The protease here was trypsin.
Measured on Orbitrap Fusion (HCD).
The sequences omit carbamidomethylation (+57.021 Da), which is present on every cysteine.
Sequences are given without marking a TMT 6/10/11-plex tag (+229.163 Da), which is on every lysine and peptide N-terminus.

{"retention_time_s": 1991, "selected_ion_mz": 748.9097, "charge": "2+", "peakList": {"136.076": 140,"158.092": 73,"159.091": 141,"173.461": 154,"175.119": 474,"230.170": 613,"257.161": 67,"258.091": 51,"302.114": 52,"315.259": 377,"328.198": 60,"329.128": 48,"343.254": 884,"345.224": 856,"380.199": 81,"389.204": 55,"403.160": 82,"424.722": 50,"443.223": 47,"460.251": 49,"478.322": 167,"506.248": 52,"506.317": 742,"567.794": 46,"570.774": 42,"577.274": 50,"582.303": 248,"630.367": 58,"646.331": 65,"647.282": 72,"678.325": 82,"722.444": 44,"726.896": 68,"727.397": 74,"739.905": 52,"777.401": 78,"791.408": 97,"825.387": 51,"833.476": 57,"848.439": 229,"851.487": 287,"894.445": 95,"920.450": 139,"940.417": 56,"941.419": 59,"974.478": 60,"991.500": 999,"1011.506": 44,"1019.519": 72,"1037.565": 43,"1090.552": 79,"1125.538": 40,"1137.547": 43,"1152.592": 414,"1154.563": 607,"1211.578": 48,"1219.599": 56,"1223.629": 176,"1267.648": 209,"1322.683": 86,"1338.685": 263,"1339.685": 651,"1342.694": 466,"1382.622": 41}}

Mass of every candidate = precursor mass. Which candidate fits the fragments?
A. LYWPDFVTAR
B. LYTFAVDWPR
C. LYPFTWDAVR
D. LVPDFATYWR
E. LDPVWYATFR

Candidate C.

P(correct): 0.99
Fragment ions: 175.119 -> y1 +R, 345.224 -> y3 +AV, 460.251 -> y4 +D, 646.331 -> y5 +W, 894.445 -> y7 +FT, 991.500 -> y8 +P, 1154.563 -> y9 +Y, 343.254 -> b1 +L, 506.317 -> b2 +Y, 851.487 -> b5 +PFT, 1037.565 -> b6 +W, 1152.592 -> b7 +D, 1223.629 -> b8 +A, 158.092 -> y1-17, 257.161 -> y2-17, 328.198 -> y3-17, 443.223 -> y4-17, 974.478 -> y8-17, 833.476 -> b5-18, 315.259 -> a1, 478.322 -> a2, 739.905 -> parent-18(2+), 302.114 -> internal-WD, 403.160 -> internal-TWD, 647.282 -> internal-PFTWD, 136.076 -> imm Y, 159.091 -> imm W, 230.170 -> whole tag